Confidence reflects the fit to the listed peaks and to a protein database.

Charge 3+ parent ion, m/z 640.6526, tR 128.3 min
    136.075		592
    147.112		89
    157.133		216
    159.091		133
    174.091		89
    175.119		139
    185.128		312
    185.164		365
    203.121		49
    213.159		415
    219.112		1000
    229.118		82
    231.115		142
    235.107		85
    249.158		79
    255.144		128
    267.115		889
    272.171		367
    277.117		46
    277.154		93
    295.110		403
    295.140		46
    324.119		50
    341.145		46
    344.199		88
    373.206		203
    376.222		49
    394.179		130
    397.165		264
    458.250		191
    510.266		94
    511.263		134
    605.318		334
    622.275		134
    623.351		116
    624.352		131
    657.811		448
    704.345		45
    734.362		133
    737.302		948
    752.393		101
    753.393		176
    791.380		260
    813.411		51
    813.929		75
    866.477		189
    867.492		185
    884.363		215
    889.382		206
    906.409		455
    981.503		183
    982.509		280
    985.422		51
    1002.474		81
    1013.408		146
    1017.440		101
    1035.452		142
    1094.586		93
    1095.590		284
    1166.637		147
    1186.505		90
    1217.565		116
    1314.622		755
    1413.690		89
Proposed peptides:
- YMVLVPSQLYTETPEK and a sodium ion in place of a proton (+21.982 Da), position not fixed by the fragments	90%
What each peak is:
267.115	a2
1314.622	y11
136.075	imm(Y)
657.811	y11^2+
295.110	b2
889.382	y7
373.206	y3
394.179	b3
1217.565	y10
147.112	y1
1413.690	y12
344.199	internal MVL
229.118	y4-NH3^2+
1002.474	y8
813.411	y14^2+

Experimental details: Proteins were proteolysed with trypsin. Which instrument? Q Exactive Plus.